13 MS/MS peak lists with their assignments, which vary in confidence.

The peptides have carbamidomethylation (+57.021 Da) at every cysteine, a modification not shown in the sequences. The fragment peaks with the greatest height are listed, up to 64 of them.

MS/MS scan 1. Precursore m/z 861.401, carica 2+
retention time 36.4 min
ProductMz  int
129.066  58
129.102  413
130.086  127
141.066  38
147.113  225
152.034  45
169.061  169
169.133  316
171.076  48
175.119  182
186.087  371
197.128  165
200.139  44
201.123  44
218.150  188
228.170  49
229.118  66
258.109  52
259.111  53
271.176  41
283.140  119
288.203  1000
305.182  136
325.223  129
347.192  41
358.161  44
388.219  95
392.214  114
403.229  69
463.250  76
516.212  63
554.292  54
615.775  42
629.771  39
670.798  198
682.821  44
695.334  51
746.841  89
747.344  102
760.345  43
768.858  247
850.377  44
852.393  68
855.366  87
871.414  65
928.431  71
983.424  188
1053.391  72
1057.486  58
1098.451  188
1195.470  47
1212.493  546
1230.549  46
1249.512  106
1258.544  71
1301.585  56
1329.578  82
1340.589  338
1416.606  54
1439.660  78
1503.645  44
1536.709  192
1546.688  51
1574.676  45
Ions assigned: {"175.119": "y1+ +R", "288.203": "y2+ +I", "403.229": "y3+ +D", "695.334": "y5+ +YE", "855.366": "y6+ +C", "983.424": "y7+ +Q", "1098.451": "y8+ +D", "1212.493": "y9+ +N", "1340.589": "y10+ +K", "670.798": "y10++", "1439.660": "y11+ +V", "1536.709": "y12+ +P", "768.858": "y12++", "186.087": "b2+ +GQ", "283.140": "b3+ +P", "271.176": "y2-NH3+", "1195.470": "y9-NH3+", "760.345": "y12-NH3++", "169.061": "b2-NH3+", "852.393": "prec-H2O++", "169.133": "internal-PV-CO", "197.128": "internal-PV", "201.123": "internal-DI-CO", "228.170": "internal-VK", "229.118": "internal-DI", "325.223": "internal-PVK", "358.161": "internal-EDI", "554.292": "internal-PVKND"}
Candidates:
#1 GQPVKNDQCYEDIR (secure, 99%)
Modified residues: only the fixed ones

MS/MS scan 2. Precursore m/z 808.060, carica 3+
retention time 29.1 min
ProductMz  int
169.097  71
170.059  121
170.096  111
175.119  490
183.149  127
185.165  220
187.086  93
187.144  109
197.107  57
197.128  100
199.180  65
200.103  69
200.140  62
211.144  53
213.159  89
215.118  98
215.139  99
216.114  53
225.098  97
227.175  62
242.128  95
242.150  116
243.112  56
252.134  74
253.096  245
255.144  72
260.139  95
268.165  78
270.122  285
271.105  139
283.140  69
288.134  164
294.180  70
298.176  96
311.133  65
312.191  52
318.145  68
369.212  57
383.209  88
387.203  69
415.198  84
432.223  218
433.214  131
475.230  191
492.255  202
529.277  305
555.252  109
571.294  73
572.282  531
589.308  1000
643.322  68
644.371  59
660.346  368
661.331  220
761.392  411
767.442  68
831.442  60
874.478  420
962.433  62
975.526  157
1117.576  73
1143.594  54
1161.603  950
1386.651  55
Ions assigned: {"175.119": "y1+ +R", "492.255": "y4+ +PGY", "589.308": "y5+ +P", "660.346": "y6+ +A", "761.392": "y7+ +T", "874.478": "y8+ +L", "975.526": "y9+ +T", "1161.603": "y10+ +W", "475.230": "y4-NH3+", "572.282": "y5-NH3+", "643.322": "y6-NH3+", "1143.594": "y10-H2O+", "169.097": "internal-AP", "187.144": "internal-TL-CO", "197.128": "internal-TL-H2O", "215.139": "internal-TL", "252.134": "internal-PPG", "260.139": "internal-WT-CO", "270.122": "internal-WT-H2O", "288.134": "internal-WT", "318.145": "internal-PGY", "415.198": "internal-PPGY"}
Candidates:
#1 [Acetyl]-GEYANDQERRWTLTAPPGYR (probable, 90%)
Modified residues: acetylation on the N-terminus

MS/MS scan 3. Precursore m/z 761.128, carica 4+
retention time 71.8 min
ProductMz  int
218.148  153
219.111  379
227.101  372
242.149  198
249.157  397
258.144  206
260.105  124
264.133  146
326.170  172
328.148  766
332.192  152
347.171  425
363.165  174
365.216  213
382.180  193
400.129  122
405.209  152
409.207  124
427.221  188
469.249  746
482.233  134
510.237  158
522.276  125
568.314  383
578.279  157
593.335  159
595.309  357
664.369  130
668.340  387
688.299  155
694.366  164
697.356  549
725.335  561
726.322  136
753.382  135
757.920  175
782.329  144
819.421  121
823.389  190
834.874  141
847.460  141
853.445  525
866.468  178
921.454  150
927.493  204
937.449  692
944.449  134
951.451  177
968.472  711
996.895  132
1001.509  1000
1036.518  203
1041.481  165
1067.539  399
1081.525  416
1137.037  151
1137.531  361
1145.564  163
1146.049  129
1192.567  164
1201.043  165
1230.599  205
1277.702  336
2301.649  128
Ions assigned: {"218.148": "y2+ +AK", "365.216": "y3+ +F", "595.309": "y5+ +TE", "694.366": "y6+ +V", "937.449": "y8+ +NE", "1036.518": "y9+ +V", "1277.702": "y11+ +KL", "1001.509": "y17++", "1081.525": "y18++ +C", "1145.564": "y19++ +Q", "219.111": "b2+ +FA", "347.171": "b3+ +Q", "510.237": "b4+ +Y", "578.279": "y5-NH3+", "1137.037": "y19-NH3++", "482.233": "a4+", "363.165": "internal-AQY", "405.209": "internal-QYL", "1137.531": "y19-NH3++ M+1"}
Candidates:
#1 FAQYLQQCPFEDHVKLVNEVTEFAK isolated at M+1 (probable, 90%)
Modified residues: only the fixed ones

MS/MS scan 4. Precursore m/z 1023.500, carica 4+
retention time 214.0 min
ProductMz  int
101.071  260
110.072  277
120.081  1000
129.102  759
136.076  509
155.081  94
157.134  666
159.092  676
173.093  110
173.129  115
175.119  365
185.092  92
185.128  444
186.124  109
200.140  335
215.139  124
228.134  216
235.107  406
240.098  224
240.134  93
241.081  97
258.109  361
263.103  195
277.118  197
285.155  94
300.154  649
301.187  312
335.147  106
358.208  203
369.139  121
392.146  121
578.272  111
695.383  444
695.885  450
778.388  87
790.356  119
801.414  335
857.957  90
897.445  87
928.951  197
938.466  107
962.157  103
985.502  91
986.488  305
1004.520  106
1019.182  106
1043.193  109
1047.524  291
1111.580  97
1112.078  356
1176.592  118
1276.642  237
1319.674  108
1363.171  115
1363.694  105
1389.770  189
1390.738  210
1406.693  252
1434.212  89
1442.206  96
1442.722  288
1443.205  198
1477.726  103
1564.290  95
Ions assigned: {"175.119": "y1+ +R", "778.388": "y6+", "1389.770": "y12+", "695.383": "y12++", "801.414": "y14++ +PD", "857.957": "y15++ +L", "1047.524": "y18++ +SYE", "1111.580": "y19++ +K", "1319.674": "y23++", "1363.171": "y24++ +S", "1406.693": "y25++ +S", "1442.206": "y26++ +A", "1477.726": "y27++ +A", "985.502": "y27+++", "1019.182": "y28+++ +T", "185.128": "b2+ +AL", "300.154": "b3+ +D", "157.134": "a2+", "285.155": "internal-GQV", "392.146": "internal-DFE", "101.071": "imm(Q)", "120.081": "imm(F)", "136.076": "imm(Y)", "695.885": "y12++ M+1", "1112.078": "y19++ M+1"}
Candidates:
#1 ALDFEQEMATAASSSSLEKSYELPDGQVITIGNERFR isolated at M+1 (probable, 90%)
Modified residues: none

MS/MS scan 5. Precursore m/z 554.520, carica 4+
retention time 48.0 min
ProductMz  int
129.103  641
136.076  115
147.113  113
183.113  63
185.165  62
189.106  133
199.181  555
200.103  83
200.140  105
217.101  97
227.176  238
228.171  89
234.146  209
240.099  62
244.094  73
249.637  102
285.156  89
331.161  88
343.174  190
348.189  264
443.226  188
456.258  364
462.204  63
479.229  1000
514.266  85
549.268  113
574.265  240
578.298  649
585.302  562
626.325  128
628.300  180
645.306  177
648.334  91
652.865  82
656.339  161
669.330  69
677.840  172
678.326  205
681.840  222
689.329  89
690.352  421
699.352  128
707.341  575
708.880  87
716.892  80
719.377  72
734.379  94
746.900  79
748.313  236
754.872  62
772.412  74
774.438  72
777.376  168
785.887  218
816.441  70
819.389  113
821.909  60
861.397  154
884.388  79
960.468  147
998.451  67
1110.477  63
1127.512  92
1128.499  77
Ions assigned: {"147.113": "y1+ +K", "234.146": "y2+ +S", "348.189": "y3+ +N", "479.229": "y4+ +M", "578.298": "y5+ +V", "707.341": "y6+ +E", "1127.512": "y9+ +EYQ", "628.300": "y10++ +K", "574.265": "b5+", "960.468": "b8+ +CLL", "754.872": "b12++", "819.389": "b13++ +E", "129.103": "y1-H2O+", "331.161": "y3-NH3+", "462.204": "y4-NH3+", "689.329": "y6-H2O+", "1110.477": "y9-NH3+", "549.268": "internal-KEYQ", "136.076": "imm(Y)"}
Candidates:
#1 KQDMACLLKEYQEVMNSK (secure, 98%)
Modified residues: only the fixed ones

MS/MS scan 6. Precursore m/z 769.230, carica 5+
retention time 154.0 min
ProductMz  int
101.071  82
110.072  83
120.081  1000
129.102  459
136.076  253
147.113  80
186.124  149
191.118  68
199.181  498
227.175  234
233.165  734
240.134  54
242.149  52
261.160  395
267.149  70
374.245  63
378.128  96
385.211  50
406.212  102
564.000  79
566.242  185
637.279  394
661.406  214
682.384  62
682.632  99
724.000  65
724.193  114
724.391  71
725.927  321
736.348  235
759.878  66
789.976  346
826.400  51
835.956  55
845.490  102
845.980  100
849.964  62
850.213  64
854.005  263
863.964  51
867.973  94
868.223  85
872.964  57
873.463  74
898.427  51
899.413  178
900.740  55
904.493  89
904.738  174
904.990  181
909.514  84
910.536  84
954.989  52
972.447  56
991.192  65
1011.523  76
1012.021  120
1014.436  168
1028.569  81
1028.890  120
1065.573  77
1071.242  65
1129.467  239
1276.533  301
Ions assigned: {"661.406": "y12++", "725.927": "y13++ +E", "789.976": "y14++ +K", "854.005": "y15++ +Q", "909.514": "y24+++", "1028.569": "y27+++ +LED", "1071.242": "y28+++ +Q", "227.175": "b2+ +LI", "374.245": "b3+ +F", "872.964": "b16++", "1011.523": "b18++ +YN", "845.490": "y15-NH3++", "863.964": "b16-H2O++", "199.181": "a2+", "101.071": "imm(Q)", "110.072": "imm(H)", "120.081": "imm(F)", "136.076": "imm(Y)", "873.463": "b16++ M+1", "1012.021": "b18++ M+1"}
Candidates:
#1 LIFAGKQLEDGRTLSDYNIQKESTLHLVLRLRGG isolated at M+1 (probable, 90%)
Modified residues: none

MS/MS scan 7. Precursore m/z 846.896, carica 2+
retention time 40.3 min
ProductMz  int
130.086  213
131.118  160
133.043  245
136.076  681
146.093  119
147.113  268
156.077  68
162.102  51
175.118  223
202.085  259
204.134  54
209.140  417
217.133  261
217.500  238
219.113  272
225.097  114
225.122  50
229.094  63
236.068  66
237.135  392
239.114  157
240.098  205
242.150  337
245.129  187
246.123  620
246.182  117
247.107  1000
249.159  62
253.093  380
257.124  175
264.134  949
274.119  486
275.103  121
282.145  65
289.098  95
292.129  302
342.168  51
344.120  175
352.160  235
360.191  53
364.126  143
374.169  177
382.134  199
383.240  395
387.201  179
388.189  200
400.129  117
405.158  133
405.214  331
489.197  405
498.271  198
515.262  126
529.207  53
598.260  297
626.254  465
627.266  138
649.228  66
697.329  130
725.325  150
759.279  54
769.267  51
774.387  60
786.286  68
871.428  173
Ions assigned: {"147.113": "y1+ +K", "246.182": "y2+ +V", "383.240": "y3+ +H", "498.271": "y4+ +D", "774.387": "y6+ +FE", "871.428": "y7+ +P", "292.129": "b2+ +QY", "405.214": "b3+ +L", "130.086": "y1-NH3+", "274.119": "b2-H2O+", "275.103": "b2-NH3+", "387.201": "b3-H2O+", "388.189": "b3-NH3+", "515.262": "b4-H2O+", "264.134": "a2+", "352.160": "internal-DHV", "364.126": "internal-EDH-H2O", "374.169": "internal-PFE", "382.134": "internal-EDH", "405.158": "internal-CPF", "489.197": "internal-PFED", "529.207": "internal-FEDH", "626.254": "internal-PFEDH", "725.325": "internal-PFEDHV", "133.043": "imm(C(cam))", "136.076": "imm(Y)"}
Candidates:
#1 QYLQQCPFEDHVK isolated at M+1 (probable, 90%)
Modified residues: only the fixed ones

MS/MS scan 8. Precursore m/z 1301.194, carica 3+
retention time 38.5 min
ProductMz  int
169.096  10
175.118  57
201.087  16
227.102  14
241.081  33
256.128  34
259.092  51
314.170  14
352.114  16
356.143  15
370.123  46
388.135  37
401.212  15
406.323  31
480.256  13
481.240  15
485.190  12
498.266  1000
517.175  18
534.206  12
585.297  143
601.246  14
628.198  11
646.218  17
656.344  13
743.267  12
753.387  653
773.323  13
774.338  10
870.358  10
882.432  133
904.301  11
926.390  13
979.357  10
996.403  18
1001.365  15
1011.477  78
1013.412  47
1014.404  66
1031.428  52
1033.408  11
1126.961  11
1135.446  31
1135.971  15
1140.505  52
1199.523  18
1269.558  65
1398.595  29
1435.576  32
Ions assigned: {"175.118": "y1+ +R", "401.212": "y3+ +PE", "498.266": "y4+ +P", "585.297": "y5+ +S", "656.344": "y6+ +A", "753.387": "y7+ +P", "882.432": "y8+ +E", "1011.477": "y9+ +E", "1140.505": "y10+ +E", "1269.558": "y11+ +E", "1398.595": "y12+ +E", "1135.446": "y19++", "1435.576": "y25++", "201.087": "b2+ +AE", "314.170": "b3+ +I", "773.323": "b7+", "1031.428": "b10+ +NGS", "1199.523": "b12+ +PA", "480.256": "y4-H2O+", "481.240": "y4-NH3+", "1126.961": "y19-NH3++", "870.358": "b8-NH3+", "926.390": "b9-H2O+", "1013.412": "b10-H2O+", "1014.404": "b10-NH3+", "169.096": "internal-PA", "227.102": "internal-PE", "241.081": "internal-EE-H2O", "256.128": "internal-SPA", "259.092": "internal-EE", "356.143": "internal-PEE", "370.123": "internal-EEE-H2O", "388.135": "internal-EEE", "485.190": "internal-PEEE", "517.175": "internal-EEEE", "601.246": "internal-PASEDT", "743.267": "internal-PEEEEE"}
Candidates:
#1 AEIEDNTNGSPASEDTPEEEEEEEEEEEPASPPER isolated at M+1 (probable, 90%)
Modified residues: none

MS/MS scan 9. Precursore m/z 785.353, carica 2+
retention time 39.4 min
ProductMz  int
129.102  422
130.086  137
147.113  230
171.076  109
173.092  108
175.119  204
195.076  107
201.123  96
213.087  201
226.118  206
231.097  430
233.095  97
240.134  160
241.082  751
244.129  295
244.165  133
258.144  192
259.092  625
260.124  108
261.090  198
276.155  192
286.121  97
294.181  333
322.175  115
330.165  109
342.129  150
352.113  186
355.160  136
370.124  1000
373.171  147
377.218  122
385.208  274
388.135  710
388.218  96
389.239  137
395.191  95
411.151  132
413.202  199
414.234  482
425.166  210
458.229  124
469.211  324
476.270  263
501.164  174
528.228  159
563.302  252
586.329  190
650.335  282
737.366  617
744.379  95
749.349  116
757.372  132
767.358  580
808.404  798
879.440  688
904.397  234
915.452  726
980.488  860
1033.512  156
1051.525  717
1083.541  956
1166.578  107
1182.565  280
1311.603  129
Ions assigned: {"147.113": "y1+ +K", "276.155": "y2+ +E", "389.239": "y3+ +L", "476.270": "y4+ +S", "563.302": "y5+ +S", "650.335": "y6+ +S", "737.366": "y7+ +S", "808.404": "y8+ +A", "879.440": "y9+ +A", "980.488": "y10+ +T", "1051.525": "y11+ +A", "1182.565": "y12+ +M", "1311.603": "y13+ +E", "259.092": "b2+ +EQ[Deamidated]", "388.135": "b3+ +E", "129.102": "y1-H2O+", "130.086": "y1-NH3+", "258.144": "y2-H2O+", "1033.512": "y11-H2O+", "241.082": "b2-H2O+", "370.124": "b3-H2O+", "501.164": "b4-H2O+", "231.097": "a2+", "173.092": "internal-AT", "201.123": "internal-SL", "226.118": "internal-ATA-H2O", "233.095": "internal-EM-CO", "244.129": "internal-ATA", "261.090": "internal-EM", "330.165": "internal-SLE"}
Candidates:
#1 EQ[Deamidated]EMATAASSSSLEK (secure, 99%)
Modified residues: deamidation on Q2

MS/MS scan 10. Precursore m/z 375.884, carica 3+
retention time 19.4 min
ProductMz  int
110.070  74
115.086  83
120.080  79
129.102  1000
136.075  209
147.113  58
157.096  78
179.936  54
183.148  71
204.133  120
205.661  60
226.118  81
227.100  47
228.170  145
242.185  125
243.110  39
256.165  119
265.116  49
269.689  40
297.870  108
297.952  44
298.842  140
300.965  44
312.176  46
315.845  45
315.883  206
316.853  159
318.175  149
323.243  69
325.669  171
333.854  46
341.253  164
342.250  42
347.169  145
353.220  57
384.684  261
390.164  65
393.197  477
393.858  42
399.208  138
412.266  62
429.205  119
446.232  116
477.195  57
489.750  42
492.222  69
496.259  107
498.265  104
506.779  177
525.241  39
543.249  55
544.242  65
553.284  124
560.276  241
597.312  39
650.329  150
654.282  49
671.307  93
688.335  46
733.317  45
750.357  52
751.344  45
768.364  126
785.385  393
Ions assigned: {"147.113": "y1+ +K", "204.133": "y2+ +G", "318.175": "y3+ +N", "446.232": "y4+ +Q", "560.276": "y5+ +N", "688.335": "y6+ +Q", "785.385": "y7+ +P", "393.197": "y7++", "506.779": "y9++ +KV", "242.185": "b2+ +IK", "341.253": "b3+ +V", "129.102": "y1-H2O+", "429.205": "y4-NH3+", "543.249": "y5-NH3+", "671.307": "y6-NH3+", "768.364": "y7-NH3+", "384.684": "y7-NH3++", "498.265": "y9-NH3++", "323.243": "b3-H2O+"}
Candidates:
#1 IKVPQNQNGK (secure, 99%)
Modified residues: none
Probably mixed in: SPEYPGPSHR, charge 3, m/z 376.18; its peaks: y2+ 312.176, y3+ 399.208, b4+ 477.195, y4+ 496.259, y5+ 553.284, y6+ 650.329

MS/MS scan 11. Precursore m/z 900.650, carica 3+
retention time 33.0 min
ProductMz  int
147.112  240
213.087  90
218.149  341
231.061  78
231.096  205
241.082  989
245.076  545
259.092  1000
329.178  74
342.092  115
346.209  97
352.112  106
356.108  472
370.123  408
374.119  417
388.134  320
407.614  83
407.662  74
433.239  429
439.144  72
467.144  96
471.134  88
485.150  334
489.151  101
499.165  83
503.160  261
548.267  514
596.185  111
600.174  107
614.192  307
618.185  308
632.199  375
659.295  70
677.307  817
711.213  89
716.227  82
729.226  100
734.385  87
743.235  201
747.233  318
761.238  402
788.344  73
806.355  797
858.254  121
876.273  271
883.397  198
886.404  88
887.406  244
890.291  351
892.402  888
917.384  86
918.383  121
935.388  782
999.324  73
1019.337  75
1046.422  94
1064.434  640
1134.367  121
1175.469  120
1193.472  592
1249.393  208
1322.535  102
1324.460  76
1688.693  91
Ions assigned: {"890.291": "b7+", "1019.337": "b8+ +E", "743.235": "b6-H2O+"}
Candidates:
#1 [Carbamyl]-QSDEEEEEEEDDEEEEEDEER (uncertain, 60%)

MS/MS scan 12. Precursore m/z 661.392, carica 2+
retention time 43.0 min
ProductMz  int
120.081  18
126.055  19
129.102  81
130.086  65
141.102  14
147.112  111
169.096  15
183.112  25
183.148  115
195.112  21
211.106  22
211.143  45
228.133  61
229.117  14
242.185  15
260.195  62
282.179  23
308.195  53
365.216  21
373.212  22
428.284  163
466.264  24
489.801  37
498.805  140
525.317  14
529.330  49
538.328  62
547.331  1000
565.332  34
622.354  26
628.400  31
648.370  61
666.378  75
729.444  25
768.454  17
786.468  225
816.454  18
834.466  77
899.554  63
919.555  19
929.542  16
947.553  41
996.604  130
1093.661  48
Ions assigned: {"147.112": "y1+ +K", "260.195": "y2+ +L", "428.284": "y4+ +PA", "529.330": "y5+ +T", "628.400": "y6+ +V", "729.444": "y7+ +T", "786.468": "y8+ +G", "899.554": "y9+ +I", "996.604": "y10+ +P", "498.805": "y10++", "1093.661": "y11+ +P", "547.331": "y11++", "228.133": "b2+ +IN", "129.102": "y1-H2O+", "130.086": "y1-NH3+", "242.185": "y2-H2O+", "768.454": "y8-H2O+", "489.801": "y10-H2O++", "538.328": "y11-H2O++", "211.106": "b2-NH3+", "141.102": "internal-PA-CO", "169.096": "internal-PA", "183.148": "internal-PI-CO", "195.112": "internal-PP", "211.143": "internal-PI", "282.179": "internal-PAL", "308.195": "internal-PPI", "365.216": "internal-PPIG", "466.264": "internal-PPIGT", "565.332": "internal-PPIGTV"}
Candidates:
#1 INPPIGTVTPALK isolated at M+1 (probable, 85%)
#2 IN[Deamidated]PPIGTVTPALK (outside chance, 5%)
Either deamidation, or the instrument picked a heavier isotope.
Modified residues: none

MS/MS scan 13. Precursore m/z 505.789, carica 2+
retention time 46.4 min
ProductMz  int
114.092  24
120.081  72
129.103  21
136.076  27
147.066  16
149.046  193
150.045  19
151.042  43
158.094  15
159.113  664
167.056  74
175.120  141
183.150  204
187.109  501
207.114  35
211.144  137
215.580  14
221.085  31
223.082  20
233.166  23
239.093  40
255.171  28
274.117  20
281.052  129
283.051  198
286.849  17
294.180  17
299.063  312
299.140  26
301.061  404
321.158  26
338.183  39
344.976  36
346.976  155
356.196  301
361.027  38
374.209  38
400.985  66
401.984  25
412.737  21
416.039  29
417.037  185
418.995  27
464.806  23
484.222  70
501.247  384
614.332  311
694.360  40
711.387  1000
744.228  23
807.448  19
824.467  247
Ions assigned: {"175.120": "y1+ +R", "338.183": "y2+ +Y", "501.247": "y3+ +Y", "614.332": "y4+ +L", "711.387": "y5+ +P", "356.196": "y5++", "824.467": "y6+ +L", "412.737": "y6++", "187.109": "b2+ +SV", "158.094": "y1-NH3+", "321.158": "y2-NH3+", "484.222": "y3-NH3+", "694.360": "y5-NH3+", "807.448": "y6-NH3+", "159.113": "a2+", "183.150": "internal-LP-CO", "211.144": "internal-LP", "374.209": "internal-PLY", "136.076": "imm(Y)"}
Candidates:
#1 SVLPLYYR (secure, 99%)
Modified residues: none

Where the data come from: This sample is of Homo sapiens origin. The peptide ions were fragmented by HCD.